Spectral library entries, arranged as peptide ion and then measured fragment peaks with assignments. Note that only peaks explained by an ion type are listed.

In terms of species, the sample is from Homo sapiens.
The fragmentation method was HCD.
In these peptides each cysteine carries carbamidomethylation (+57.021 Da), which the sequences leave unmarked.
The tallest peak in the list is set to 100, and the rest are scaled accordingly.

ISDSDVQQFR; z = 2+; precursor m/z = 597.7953
120.081 | 28 = imm. F
158.092 | 10 = y1-NH3
173.128 | 39 = a2
175.119 | 42 = y1
183.113 | 13 = b2-H2O
201.123 | 33 = b2
203.066 | 17 = int. SD
298.140 | 9 = b3-H2O
318.093 | 10 = int. DSD
322.188 | 15 = y2
450.247 | 16 = y3
561.281 | 10 = y4-NH3
578.305 | 35 = y4
677.373 | 55 = y5
792.400 | 25 = y6
879.433 | 54 = y7
994.459 | 61 = y8
1063.473 | 10 = y9-H2O
1064.474 | 10 = y9-NH3
1081.493 | 100 = y9
P(correct): 99%

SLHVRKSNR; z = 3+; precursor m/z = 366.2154
110.072 | 27 = imm. H
112.087 | 2 = imm. R-NH3
173.128 | 47 = a2
175.119 | 11 = y1
201.124 | 2 = b2
299.510 | 53 = y7(3+)
320.170 | 4 = b3-H2O
322.187 | 2 = y5-NH3(2+)
330.698 | 6 = y5(2+)
337.206 | 9 = y8(3+)
371.719 | 1 = y6-NH3(2+)
376.194 | 6 = y3
380.232 | 34 = y6(2+)
440.250 | 18 = y7-NH3(2+)
448.762 | 100 = y7(2+)
504.287 | 4 = y4
505.303 | 9 = y8(2+)
742.429 | 2 = y6-NH3
P(correct): 99%

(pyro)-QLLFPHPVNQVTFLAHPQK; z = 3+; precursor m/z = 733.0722
207.124 | 9 = int. PH-CO
226.119 | 11 = int. PQ
235.119 | 26 = int. PH
249.123 | 6 = int. TF
338.208 | 39 = b3
372.224 | 53 = y3
457.281 | 9 = a4
471.263 | 10 = y8(2+)
485.274 | 17 = b4
491.273 | 9 = y4-H2O
509.283 | 16 = y4
545.283 | 9 = int. PHPVN
570.306 | 18 = b10-H2O(2+)
579.309 | 13 = b10(2+)
580.320 | 26 = y5
673.342 | 26 = int. PHPVNQ
679.366 | 8 = b12(2+)
693.404 | 29 = y6
719.385 | 14 = b6
727.394 | 7 = p-NH3(3+)
739.906 | 16 = y13(2+)
808.441 | 7 = y14(2+)
840.472 | 48 = y7
856.964 | 25 = y15(2+)
915.512 | 14 = b8
941.519 | 100 = y8
1029.551 | 33 = b9
1040.585 | 14 = y9
1157.609 | 55 = b10
1256.677 | 13 = b11
1339.716 | 11 = b12-H2O
1478.817 | 12 = y13
P(correct): 99%